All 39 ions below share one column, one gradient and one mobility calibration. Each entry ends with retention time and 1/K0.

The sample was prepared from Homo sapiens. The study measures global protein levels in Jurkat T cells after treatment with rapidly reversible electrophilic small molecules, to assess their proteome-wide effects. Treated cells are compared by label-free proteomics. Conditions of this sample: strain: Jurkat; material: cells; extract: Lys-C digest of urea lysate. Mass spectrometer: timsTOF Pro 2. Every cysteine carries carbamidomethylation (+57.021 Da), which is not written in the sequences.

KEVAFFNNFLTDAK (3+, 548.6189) RT 38.8 min; 1/K0 = 0.804
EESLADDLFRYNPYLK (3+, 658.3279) RT 43.4 min; 1/K0 = 0.882
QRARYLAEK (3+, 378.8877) RT 13.0 min; 1/K0 = 0.711
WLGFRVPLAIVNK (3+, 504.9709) RT 42.8 min; 1/K0 = 0.736
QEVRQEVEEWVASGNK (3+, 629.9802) RT 31.5 min; 1/K0 = 0.832
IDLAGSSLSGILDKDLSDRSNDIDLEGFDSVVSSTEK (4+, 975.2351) RT 46.1 min; 1/K0 = 1.141
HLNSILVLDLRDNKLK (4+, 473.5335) RT 32.8 min; 1/K0 = 0.742
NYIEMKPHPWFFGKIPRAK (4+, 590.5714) RT 32.1 min; 1/K0 = 0.854
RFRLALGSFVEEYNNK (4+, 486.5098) RT 35.4 min; 1/K0 = 0.801
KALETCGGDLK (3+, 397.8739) RT 17.1 min; 1/K0 = 0.711
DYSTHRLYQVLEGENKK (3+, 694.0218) RT 28.2 min; 1/K0 = 0.917
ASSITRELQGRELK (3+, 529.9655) RT 22.9 min; 1/K0 = 0.781
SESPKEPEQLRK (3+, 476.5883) RT 15.0 min; 1/K0 = 0.763
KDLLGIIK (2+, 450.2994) RT 31.1 min; 1/K0 = 0.781
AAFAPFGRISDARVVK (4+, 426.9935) RT 31.0 min; 1/K0 = 0.745
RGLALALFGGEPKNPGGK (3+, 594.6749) RT 32.1 min; 1/K0 = 0.922
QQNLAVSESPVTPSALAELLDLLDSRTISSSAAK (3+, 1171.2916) RT 54.8 min; 1/K0 = 1.135
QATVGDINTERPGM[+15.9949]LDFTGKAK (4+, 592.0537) RT 27.7 min; 1/K0 = 0.861
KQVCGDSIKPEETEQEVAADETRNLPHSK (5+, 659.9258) RT 25.2 min; 1/K0 = 0.892
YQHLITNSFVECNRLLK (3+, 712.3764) RT 32.0 min; 1/K0 = 0.937
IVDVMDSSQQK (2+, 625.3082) RT 24.3 min; 1/K0 = 0.905
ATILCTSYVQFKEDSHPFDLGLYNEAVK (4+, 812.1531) RT 41.2 min; 1/K0 = 0.970
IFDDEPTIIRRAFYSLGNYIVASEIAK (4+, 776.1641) RT 52.6 min; 1/K0 = 0.933
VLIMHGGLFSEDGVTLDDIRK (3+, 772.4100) RT 38.0 min; 1/K0 = 1.027
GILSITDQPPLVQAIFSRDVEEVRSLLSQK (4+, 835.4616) RT 56.0 min; 1/K0 = 0.999
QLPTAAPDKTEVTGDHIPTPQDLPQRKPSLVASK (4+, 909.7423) RT 29.0 min; 1/K0 = 1.025
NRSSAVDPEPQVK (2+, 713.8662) RT 17.4 min; 1/K0 = 0.937
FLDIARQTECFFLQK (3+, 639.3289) RT 43.2 min; 1/K0 = 0.804
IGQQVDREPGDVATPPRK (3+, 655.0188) RT 19.4 min; 1/K0 = 0.901
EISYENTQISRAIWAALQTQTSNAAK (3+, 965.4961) RT 45.3 min; 1/K0 = 1.121
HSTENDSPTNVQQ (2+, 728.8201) RT 15.2 min; 1/K0 = 0.918
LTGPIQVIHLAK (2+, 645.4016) RT 33.0 min; 1/K0 = 0.977
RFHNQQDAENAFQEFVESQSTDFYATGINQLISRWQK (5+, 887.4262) RT 50.6 min; 1/K0 = 1.024
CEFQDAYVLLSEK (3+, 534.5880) RT 39.3 min; 1/K0 = 0.789
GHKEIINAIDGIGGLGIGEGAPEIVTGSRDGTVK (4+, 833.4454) RT 37.8 min; 1/K0 = 1.039
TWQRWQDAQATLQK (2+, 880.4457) RT 28.2 min; 1/K0 = 1.091
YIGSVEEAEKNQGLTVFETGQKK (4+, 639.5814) RT 30.6 min; 1/K0 = 0.920
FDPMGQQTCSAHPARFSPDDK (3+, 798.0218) RT 25.3 min; 1/K0 = 0.902
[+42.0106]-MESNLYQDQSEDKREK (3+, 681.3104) RT 24.0 min; 1/K0 = 0.898